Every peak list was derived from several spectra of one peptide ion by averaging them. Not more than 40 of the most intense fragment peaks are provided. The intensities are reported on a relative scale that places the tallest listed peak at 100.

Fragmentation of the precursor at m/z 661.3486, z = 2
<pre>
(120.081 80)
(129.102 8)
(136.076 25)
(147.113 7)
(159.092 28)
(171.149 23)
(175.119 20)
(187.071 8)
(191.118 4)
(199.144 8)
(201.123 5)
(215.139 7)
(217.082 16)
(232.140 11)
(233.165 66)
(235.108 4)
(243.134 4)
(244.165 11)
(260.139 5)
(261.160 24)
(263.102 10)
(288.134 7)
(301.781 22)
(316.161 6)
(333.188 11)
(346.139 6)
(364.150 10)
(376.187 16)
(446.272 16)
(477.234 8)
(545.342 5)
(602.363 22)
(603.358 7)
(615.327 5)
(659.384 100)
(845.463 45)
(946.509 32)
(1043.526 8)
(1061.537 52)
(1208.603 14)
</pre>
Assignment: IFDTWGGVLTGR
ID confidence: 99%
Formula: C61H92N16O17 | Theoretical neutral mass: 1320.6826 Da | Share of listed intensity explained: 83% | Bond coverage: 11 of 11 | Stretches of unproven order: none
Ion assignments: y7+ at 659.384, imm(F) at 120.081, a2+ at 233.165, y10+ at 1061.537, y8+ at 845.463, y9+ at 946.509, imm(W) at 159.092, b2+ at 261.160, y6+ at 602.363, y1+ at 175.119, internal DT at 217.082, y4+ at 446.272, b3+ at 376.187, y11+ at 1208.603, y2+ at 232.140, y3+ at 333.188, internal FD at 263.102, internal FDT at 364.150, b4+ at 477.234, y10-H2O+ at 1043.526, internal TW at 288.134, y6+ iso1 at 603.358, internal LT at 215.139, internal FDT-H2O at 346.139, y3-NH3+ at 316.161, internal TW-CO at 260.139, y5+ at 545.342, internal FD-CO at 235.108

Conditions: The sample was sourced from Escherichia coli. Note that fragmentation was by HCD.